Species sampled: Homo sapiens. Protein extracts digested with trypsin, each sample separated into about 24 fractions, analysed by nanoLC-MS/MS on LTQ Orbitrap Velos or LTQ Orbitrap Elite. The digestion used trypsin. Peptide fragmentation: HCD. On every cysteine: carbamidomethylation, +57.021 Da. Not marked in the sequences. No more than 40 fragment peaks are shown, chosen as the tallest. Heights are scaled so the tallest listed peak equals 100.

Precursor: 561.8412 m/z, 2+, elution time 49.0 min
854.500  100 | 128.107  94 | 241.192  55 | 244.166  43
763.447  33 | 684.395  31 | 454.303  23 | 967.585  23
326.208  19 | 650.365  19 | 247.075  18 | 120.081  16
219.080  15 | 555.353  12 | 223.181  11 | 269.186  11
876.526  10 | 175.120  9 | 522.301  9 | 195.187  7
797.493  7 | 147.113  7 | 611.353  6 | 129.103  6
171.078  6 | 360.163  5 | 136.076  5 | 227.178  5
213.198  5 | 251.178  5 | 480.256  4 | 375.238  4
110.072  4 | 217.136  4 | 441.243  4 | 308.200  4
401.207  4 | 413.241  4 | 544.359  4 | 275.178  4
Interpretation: [+42.0106]-LLGIETPLPK, probability 99%
PTMs: acetylation on the N-terminus | Elemental formula: C53H91N11O15 | Calculated monoisotopic mass: 1121.6696 Da | Share of listed intensity explained: 67% | Bonds covered: 8 of 9 | Protein match: Intercellular adhesion molecule 1 (ICAM1, P05362) | Order not shown by the fragments: P7-L8
Annotated peaks: a1 = 128.107; y1-18 = 129.103; y1 = 147.113; a2 = 241.192; y2 = 244.166; b2-18 = 251.178; b2 = 269.186; b3-18 = 308.200; b3 = 326.208; int. GIET = 401.207; int. LGIE = 413.241; y4 = 454.303; y5 = 555.353; y6 = 684.395; y8 = 854.500; y9 = 967.585